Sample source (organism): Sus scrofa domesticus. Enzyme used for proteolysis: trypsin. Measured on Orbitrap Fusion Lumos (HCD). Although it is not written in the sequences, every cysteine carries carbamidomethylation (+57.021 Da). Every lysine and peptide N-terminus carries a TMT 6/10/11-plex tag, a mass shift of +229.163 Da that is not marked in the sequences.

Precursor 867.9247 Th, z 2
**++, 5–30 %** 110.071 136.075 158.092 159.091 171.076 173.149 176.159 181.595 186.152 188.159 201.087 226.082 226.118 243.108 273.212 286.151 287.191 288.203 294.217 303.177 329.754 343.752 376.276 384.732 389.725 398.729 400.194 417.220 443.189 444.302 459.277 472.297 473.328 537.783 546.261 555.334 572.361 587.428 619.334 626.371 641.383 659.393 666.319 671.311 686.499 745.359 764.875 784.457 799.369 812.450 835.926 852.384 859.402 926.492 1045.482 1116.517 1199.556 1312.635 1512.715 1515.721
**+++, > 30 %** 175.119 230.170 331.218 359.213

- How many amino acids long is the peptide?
  It contains 12 residues.

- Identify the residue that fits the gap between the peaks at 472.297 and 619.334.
  The spacing comes out at 147.037. That corresponds to methionine (M) with oxidation, residue mass 147.035.

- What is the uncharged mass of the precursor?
  1733.835 Da, the result of (m/z minus 1.00728) times 2.

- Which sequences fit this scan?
  * ELM(+15.99)AWNQAENQR (0.99)

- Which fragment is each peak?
  230.170 whole tag | 359.213 b1 | 331.218 a1 | 175.119 y1 | 555.334 b3-64 | 626.371 b4-64 | 472.297 b2 | 1116.517 y9 | 444.302 a2 | 417.220 y3 | 159.091 Imm-W | 1199.556 y10-64 | 926.492 b6-64 | 859.402 y7 | 835.926 precursor-64^2 | 1312.635 y11-64 | 400.194 y3-17 | 812.450 b5-64 | 286.151 y2-17 | 158.092 y1-17 | 745.359 y6 | 546.261 y4 | 619.334 b3 | 1045.482 y8 | 443.189 internal-NQAE | 303.177 y2